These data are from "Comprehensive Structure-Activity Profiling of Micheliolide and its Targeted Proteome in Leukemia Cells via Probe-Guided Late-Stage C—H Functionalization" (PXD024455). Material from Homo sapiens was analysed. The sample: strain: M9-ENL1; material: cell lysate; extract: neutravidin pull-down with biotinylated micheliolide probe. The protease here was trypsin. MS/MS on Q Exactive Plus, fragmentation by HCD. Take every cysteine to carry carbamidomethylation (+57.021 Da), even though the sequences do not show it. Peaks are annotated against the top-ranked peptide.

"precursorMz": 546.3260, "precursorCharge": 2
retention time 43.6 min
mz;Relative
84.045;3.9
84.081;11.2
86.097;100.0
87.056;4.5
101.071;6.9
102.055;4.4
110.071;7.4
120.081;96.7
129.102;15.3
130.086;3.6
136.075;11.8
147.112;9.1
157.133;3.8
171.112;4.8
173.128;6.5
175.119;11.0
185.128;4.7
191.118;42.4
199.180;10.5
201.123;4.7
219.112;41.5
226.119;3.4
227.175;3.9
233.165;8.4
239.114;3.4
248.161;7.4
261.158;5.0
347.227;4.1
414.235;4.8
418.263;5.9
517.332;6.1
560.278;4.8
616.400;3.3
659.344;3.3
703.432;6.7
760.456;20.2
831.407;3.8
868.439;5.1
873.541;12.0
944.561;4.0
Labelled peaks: y1 at 147.112, y2 at 248.161, y3 at 347.227, y4 at 418.263, y5 at 517.332, y6 at 616.400, y7 at 703.432, y8 at 760.456, y9 at 873.541, b2 at 219.112, y1-H2O at 129.102, y1-NH3 at 130.086, a2 at 191.118, internal AL-CO at 157.133, internal LG at 171.112, internal VT-CO at 173.128, internal AL at 185.128, internal VT at 201.123, imm K-NH3 at 84.081, imm L/I at 86.097, imm F at 120.081
Possible peptides:
* FALGSVVAVTK | high
Chemical formula: C51H86N12O14; Precursor error: -1.1 ppm; Backbone bonds with an ion: 9 of 10; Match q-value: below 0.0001; Observed mass: 1090.637 Da; Order not shown by the fragments: F1-A2